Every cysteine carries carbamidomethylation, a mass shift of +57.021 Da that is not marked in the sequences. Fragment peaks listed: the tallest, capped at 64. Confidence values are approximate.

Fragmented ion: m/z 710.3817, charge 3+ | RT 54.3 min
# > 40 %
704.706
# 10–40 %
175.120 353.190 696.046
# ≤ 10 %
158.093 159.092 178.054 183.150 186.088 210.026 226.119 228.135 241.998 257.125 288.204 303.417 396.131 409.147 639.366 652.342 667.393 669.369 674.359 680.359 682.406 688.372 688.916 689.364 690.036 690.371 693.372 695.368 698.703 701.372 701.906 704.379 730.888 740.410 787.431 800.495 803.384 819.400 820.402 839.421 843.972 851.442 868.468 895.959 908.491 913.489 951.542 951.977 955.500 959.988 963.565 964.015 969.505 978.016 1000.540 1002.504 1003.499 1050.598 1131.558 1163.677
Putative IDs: {"[Carbamyl]-NRELLAQIQSIREQMTR": "favoured"}
What each peak is:
y1: 175.120
y11 2+: 695.368
y12 2+: 730.888
y13 2+: 787.431
y14 2+: 843.972
y15 2+: 908.491
b5: 669.369
b6: 740.410
b7: 868.468
b16 2+: 978.016
y1-NH3: 158.093
y6-NH3: 803.384
y8-NH3: 1003.499
y9-NH3: 1131.558
b5-NH3: 652.342
b7-NH3: 851.442
b16-NH3 2+: 969.505
prec-H2O 3+: 704.379
prec-NH3 3+: 704.706

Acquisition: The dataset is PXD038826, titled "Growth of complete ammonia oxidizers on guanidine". Organism of origin: Candidatus Nitrospira inopinata. The peptides come from proteins digested with trypsin. Mass spectrometer Q Exactive HF, fragmentation HCD.